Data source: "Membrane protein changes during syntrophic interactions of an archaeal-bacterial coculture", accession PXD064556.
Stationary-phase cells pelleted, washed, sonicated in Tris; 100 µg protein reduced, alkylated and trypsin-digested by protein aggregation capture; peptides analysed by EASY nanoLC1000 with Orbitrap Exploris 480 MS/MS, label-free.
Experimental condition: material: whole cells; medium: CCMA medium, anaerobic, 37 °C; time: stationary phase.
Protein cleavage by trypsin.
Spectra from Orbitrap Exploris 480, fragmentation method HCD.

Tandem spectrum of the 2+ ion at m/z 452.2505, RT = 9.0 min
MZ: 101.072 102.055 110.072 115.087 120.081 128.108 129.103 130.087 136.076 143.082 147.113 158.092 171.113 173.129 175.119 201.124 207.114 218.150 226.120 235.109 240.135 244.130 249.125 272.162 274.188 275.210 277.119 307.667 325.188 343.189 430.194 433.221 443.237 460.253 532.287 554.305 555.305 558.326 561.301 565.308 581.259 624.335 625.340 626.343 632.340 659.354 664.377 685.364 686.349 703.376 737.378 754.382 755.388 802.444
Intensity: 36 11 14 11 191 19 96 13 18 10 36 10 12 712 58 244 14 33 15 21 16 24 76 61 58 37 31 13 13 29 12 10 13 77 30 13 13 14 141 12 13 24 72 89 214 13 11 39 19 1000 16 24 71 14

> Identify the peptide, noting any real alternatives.
TVAATGEVR
ID confidence: confident, 99%

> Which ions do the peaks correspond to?
y1 175.119; y2 274.188; y4 460.253; y5 561.301; y6 632.340; y7 703.376; y8 802.444; b2 201.124; b3 272.162; y1-NH3 158.092; y6-H2O 2+ 307.667; y7-H2O 685.364; y7-NH3 686.349; y7-H2O 2+ 343.189; b4-H2O 325.188; a2 173.129; internal AA-CO 115.087; internal AA 143.082; internal VA 171.113; internal AAT-H2O 226.120; internal AAT 244.130; Imm-E 102.055

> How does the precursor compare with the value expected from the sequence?
Error in ppm: +4.8 (calculated m/z 452.2483).

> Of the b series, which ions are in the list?
b2 and b3.

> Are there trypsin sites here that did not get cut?
It has none.